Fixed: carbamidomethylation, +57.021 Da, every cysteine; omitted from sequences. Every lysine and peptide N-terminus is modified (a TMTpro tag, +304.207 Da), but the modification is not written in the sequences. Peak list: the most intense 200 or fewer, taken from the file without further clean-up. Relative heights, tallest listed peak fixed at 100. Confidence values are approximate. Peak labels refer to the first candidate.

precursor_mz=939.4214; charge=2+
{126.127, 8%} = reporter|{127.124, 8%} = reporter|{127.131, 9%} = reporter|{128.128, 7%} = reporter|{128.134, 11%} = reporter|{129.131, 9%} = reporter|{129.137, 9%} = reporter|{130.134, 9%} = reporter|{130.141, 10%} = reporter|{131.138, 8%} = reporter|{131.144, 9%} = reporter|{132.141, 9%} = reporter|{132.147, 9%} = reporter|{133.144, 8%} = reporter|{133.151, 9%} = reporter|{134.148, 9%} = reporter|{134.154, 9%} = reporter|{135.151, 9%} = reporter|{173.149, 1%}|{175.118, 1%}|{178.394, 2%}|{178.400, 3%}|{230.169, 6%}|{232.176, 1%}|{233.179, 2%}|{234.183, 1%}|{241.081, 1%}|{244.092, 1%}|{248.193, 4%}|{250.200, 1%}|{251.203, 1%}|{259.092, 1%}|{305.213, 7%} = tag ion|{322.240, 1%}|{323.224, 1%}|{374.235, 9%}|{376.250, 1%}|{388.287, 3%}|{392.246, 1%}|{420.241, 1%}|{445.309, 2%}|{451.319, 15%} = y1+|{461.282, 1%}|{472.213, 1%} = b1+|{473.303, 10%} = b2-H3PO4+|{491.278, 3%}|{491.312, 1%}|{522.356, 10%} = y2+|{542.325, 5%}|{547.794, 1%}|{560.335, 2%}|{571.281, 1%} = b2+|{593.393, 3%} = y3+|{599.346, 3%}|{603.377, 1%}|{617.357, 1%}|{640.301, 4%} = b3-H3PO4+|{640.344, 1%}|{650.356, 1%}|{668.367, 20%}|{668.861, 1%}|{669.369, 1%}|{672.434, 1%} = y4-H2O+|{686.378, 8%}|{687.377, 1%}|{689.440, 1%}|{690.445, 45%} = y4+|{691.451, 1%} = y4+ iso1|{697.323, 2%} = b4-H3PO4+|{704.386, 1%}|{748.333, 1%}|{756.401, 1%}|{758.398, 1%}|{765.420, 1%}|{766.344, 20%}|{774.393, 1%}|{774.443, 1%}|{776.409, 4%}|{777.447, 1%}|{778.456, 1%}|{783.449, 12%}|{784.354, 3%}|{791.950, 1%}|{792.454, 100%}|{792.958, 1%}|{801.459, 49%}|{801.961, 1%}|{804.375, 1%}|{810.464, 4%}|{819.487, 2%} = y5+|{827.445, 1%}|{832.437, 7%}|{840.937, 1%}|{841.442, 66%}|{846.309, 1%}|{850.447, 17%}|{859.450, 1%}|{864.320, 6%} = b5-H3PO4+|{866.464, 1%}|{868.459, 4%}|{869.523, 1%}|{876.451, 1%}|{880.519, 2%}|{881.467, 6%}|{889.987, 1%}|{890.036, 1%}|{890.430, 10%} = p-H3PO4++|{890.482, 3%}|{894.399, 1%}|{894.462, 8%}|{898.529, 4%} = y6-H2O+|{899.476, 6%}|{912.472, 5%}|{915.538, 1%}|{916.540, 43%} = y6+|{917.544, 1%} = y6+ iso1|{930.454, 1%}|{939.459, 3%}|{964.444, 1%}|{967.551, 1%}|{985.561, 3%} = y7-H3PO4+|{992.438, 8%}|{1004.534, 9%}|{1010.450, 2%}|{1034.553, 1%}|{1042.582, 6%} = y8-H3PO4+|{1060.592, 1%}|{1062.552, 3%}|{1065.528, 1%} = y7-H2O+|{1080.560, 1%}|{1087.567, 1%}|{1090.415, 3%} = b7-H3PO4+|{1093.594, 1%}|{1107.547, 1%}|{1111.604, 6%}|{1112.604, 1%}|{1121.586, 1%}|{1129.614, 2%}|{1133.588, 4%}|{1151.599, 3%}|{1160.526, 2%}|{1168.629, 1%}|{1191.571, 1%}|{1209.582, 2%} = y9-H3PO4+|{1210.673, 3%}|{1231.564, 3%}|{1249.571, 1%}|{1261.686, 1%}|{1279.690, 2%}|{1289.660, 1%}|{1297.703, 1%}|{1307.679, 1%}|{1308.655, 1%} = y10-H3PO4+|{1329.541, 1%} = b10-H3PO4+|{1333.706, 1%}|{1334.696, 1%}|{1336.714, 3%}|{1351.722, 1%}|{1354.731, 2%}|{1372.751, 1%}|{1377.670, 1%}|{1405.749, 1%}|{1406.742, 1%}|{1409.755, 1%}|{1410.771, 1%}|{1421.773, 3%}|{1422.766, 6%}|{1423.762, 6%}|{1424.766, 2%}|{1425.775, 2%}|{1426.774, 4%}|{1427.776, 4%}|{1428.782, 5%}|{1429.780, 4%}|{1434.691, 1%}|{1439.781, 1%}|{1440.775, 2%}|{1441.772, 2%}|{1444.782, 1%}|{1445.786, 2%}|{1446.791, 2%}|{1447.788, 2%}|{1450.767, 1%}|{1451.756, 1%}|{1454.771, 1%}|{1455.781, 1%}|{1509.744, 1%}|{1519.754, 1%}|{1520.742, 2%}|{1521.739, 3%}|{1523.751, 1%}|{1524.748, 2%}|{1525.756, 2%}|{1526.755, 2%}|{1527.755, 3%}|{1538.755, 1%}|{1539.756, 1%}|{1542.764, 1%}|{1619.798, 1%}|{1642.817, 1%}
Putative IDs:
1. S[Phospho]VS[Phospho]GS[Phospho]PEPAAK (prob. 0.90)
Modified residues: phosphorylation on S1, phosphorylation on S3 and phosphorylation on S5 | Chemical formula: C59[13C]14H125N14[15N]4O32P3 | Calculated monoisotopic mass: 1876.8271 Da | Intensity explained: 37% | Protein: Serine/arginine repetitive matrix protein 1 (SRRM1, Q8IYB3) | Protein positions: 752-762 | Taxon: Homo sapiens | Precursor neutral mass: 1876.828 Da

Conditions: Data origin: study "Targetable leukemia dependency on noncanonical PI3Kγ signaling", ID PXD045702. This one is from Homo sapiens. The sample: extract: phosphopeptide enrichment (Fe-NTA). Digestion: trypsin. Instrument: Orbitrap Fusion Lumos (fragmentation by HCD).